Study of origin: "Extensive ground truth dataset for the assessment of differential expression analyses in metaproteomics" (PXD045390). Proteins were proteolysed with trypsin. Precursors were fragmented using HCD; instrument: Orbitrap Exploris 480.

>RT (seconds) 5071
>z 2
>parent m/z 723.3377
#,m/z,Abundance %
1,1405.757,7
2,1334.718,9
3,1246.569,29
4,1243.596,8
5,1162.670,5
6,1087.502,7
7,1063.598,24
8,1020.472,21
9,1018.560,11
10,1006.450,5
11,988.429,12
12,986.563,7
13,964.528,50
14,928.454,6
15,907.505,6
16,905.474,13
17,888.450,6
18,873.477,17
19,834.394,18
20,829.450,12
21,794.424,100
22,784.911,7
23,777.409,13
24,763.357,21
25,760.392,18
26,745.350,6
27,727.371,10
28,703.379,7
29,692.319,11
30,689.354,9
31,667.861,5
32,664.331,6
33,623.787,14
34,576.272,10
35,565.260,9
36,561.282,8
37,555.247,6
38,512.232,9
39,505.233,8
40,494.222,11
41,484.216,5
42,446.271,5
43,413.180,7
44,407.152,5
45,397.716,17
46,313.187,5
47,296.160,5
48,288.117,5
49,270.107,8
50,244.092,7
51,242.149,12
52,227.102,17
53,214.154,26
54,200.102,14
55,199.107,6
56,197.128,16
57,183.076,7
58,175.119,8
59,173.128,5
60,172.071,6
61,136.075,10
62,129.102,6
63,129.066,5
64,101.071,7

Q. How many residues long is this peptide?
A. Number of residues: 13.

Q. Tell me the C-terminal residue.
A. Arginine, written R.

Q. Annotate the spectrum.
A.
175.119 y1
561.282 y5
692.319 y6
763.357 y7
834.394 y8
1020.472 y9
1246.569 y11
623.787 y11 2+
200.102 b2
745.350 y7-H2O
183.076 b2-NH3
413.180 PEW internal
484.216 PEWA internal
101.071 imm(Q)

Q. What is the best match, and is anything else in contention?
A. AQPEWAAMSPMAR
Chance of being right: 99%
Probably mixed in: GNASEIIALAGGESR, 2+, precursor 722.87. Ions: b2 172.071, y5 505.233, y6 576.272, y7 689.354, y8 760.392, y9 873.477, y10 986.563